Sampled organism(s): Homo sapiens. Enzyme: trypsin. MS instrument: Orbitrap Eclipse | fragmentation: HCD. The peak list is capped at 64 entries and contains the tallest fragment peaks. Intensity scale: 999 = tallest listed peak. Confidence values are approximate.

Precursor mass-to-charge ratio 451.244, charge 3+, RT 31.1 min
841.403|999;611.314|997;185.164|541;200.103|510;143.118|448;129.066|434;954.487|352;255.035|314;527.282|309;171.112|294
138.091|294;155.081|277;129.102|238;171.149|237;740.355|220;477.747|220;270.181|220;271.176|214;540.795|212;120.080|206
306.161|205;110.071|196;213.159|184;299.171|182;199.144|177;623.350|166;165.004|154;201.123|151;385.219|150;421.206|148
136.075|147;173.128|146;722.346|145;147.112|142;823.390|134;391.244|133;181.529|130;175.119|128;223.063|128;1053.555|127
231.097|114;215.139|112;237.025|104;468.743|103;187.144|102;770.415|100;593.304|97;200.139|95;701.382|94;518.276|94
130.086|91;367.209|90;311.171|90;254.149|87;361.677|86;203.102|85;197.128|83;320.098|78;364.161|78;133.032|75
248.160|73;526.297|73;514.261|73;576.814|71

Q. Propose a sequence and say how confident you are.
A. GAAVVITEPEHTK
Conf.: near certain

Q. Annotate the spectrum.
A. 110.071 imm(H); 129.066 b2; 129.102 y1-H2O; 130.086 y1-NH3; 143.118 int AV-CO; 147.112 y1; 171.112 int AV; 171.149 int VV-CO; 185.164 int VI-CO; 187.144 int IT-CO; 197.128 int IT-H2O; 199.144 int VV; 200.103 b3; 203.102 int TE-CO; 213.159 int VI; 215.139 int IT; 231.097 int TE; 248.160 y2; 270.181 int AVV; 271.176 a4; 299.171 b4; 306.161 y5 2+; 361.677 y6-H2O 2+; 364.161 int PEH; 367.209 y3-H2O; 385.219 y3; 421.206 y7 2+; 468.743 y8-H2O 2+; 477.747 y8 2+; 514.261 y4; 518.276 y9-H2O 2+; 527.282 y9 2+; 576.814 y10 2+; 593.304 y5-H2O; 611.314 y5; 722.346 y6-H2O; 740.355 y6; 823.390 y7-H2O; 841.403 y7; 954.487 y8; 1053.555 y9

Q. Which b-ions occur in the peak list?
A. b2, b3 and b4.

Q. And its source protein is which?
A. Protein RCC2 (RCC2, Q9P258), residues 80 to 92.

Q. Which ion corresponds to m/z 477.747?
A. Peak m/z 477.747 -> y8 2+: the last 8 residues (ITEPEHTK), charge 2+.

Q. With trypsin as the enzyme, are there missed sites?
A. No site was missed.